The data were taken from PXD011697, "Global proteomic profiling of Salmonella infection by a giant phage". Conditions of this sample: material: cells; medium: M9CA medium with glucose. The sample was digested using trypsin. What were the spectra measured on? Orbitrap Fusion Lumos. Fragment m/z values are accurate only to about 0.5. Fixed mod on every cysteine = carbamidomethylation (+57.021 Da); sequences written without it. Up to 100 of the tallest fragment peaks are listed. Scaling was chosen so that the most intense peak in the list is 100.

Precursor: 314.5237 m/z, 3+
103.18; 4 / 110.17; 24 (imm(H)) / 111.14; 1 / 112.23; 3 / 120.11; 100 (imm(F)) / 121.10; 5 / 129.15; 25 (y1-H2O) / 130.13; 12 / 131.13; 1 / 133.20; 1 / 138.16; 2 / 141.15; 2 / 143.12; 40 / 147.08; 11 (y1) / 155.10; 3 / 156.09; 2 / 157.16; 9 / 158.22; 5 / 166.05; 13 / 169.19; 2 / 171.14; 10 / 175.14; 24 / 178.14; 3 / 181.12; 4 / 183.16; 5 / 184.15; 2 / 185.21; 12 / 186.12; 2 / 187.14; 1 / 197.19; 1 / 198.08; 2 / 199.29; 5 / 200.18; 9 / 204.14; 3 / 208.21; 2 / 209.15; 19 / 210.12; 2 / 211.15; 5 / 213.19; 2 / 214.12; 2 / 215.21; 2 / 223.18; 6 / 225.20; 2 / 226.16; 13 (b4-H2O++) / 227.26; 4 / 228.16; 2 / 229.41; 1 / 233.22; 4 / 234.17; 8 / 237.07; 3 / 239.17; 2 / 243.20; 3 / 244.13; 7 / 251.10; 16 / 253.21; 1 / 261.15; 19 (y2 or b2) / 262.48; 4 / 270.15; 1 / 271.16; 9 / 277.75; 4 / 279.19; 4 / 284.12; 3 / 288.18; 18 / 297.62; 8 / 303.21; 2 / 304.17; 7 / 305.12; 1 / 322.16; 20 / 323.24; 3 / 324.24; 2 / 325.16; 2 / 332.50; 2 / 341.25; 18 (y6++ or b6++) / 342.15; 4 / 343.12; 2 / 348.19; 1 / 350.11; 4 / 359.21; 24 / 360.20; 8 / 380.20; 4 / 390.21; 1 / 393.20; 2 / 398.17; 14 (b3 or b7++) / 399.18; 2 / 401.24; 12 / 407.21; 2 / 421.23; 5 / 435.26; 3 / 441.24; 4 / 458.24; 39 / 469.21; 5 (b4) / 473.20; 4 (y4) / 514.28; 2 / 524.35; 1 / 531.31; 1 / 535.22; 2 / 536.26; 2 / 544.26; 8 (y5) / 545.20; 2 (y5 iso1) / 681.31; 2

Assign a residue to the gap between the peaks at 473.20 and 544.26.
A difference of 71.06 is observed; it matches alanine (A), residue mass 71.04.

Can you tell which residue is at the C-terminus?
Lysine, i.e. K.

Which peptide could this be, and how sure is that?
FIHALVNK
Est. probability: 0.99

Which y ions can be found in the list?
y1, y4 and y5.

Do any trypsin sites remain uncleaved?
No site was missed.